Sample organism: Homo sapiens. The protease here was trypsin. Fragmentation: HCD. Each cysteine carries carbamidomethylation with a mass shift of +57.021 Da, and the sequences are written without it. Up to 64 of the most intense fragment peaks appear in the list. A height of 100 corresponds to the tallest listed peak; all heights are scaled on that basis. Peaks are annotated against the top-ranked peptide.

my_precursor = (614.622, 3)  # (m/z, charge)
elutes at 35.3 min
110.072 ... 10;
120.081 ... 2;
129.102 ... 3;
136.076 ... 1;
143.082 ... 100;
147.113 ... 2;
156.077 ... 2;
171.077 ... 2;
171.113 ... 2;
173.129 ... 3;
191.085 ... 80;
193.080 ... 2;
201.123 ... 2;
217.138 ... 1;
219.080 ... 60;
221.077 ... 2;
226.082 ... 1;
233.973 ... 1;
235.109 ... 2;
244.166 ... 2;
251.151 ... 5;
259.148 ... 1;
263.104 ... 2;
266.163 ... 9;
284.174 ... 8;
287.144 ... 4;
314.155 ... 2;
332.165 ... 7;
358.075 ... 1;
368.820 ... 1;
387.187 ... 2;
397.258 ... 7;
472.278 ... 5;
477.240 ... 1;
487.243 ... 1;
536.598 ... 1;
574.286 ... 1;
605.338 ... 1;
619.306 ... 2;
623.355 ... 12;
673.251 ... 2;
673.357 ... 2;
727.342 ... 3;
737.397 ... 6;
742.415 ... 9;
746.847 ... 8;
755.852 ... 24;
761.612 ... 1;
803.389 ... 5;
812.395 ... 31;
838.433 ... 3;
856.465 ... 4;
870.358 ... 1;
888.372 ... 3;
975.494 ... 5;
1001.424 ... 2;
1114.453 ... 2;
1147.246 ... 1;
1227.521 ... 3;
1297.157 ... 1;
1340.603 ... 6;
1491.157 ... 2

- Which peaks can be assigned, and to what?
  110.072 (immonium H), 120.081 (immonium F), 129.102 (y1-18), 147.113 (y1), 171.113 (LG internal), 191.085 (a2), 219.080 (b2), 235.109 (DF-28 internal), 251.151 (LH internal), 263.104 (DF internal), 266.163 (y2-18), 284.174 (y2), 314.155 (b3-18), 332.165 (b3), 387.187 (LGTD internal), 397.258 (y3), 605.338 (y5-18), 619.306 (y10^2), 623.355 (y5), 727.342 (y12^2), 737.397 (y6), 746.847 (y13-18^2), 755.852 (y13^2), 803.389 (y14-18^2), 812.395 (y14^2), 838.433 (y7), 975.494 (y8)

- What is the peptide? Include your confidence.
  SMLGTDFN[+0.9840]HTNPELHK (confidence 0.99)